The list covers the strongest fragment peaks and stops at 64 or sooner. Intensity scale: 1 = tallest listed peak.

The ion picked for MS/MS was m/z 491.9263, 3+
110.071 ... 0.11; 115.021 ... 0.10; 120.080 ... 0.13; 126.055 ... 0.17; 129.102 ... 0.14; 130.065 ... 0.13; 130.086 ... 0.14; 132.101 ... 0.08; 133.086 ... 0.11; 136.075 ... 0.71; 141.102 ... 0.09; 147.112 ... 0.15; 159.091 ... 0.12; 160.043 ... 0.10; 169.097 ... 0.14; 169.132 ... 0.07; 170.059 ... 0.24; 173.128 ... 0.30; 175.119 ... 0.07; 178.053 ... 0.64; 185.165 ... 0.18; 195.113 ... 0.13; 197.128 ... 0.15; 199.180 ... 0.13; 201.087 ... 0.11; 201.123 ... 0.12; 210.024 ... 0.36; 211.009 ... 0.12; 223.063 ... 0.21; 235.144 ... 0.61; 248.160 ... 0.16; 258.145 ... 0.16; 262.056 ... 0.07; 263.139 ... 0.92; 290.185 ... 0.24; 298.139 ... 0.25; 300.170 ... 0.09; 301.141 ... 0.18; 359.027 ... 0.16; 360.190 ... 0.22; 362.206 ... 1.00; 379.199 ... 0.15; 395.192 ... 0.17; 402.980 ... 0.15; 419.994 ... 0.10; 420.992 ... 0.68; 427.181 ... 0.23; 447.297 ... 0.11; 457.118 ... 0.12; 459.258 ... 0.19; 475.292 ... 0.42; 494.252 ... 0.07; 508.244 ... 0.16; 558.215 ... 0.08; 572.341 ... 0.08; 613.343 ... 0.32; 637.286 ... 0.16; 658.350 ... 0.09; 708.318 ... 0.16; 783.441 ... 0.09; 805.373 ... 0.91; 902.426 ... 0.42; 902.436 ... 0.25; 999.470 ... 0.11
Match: VYVLPPPAEEMTK (confident)
PTMs: none
Chemical formula: C68H108N14O20S
Precursor mass error: -1.0 ppm
Share of listed intensity explained: 52%
Measured neutral mass: 1472.757 Da
Stretches of unproven order: V1-Y2
Labelled peaks: 129.102 y1-H2O, 130.086 y1-NH3, 136.075 imm(Y), 141.102 int(PA-CO), 147.112 y1, 169.097 int(PA), 195.113 int(PP), 201.087 int(AE), 235.144 a2, 248.160 y2, 263.139 b2, 298.139 int(PAE), 362.206 b3, 379.199 y3, 395.192 int(PPAE), 427.181 int(PAEE), 447.297 a4, 475.292 b4, 508.244 y4, 572.341 b5, 637.286 y5, 708.318 y6, 805.373 y7, 902.426 y8, 999.470 y9

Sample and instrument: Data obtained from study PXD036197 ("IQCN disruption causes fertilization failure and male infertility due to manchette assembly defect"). Species: Mus musculus. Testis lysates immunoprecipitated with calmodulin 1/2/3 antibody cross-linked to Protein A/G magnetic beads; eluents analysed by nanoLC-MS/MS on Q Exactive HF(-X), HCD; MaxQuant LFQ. Sample details: strain: C57BL/6J; material: testis; time: 8 weeks of age; extract: calmodulin immunoprecipitation eluate. The digesting enzyme was trypsin. For these measurements the instrument was Q Exactive HF. Where isotope peaks gave a fragment's charge, it was converted to its singly charged m/z.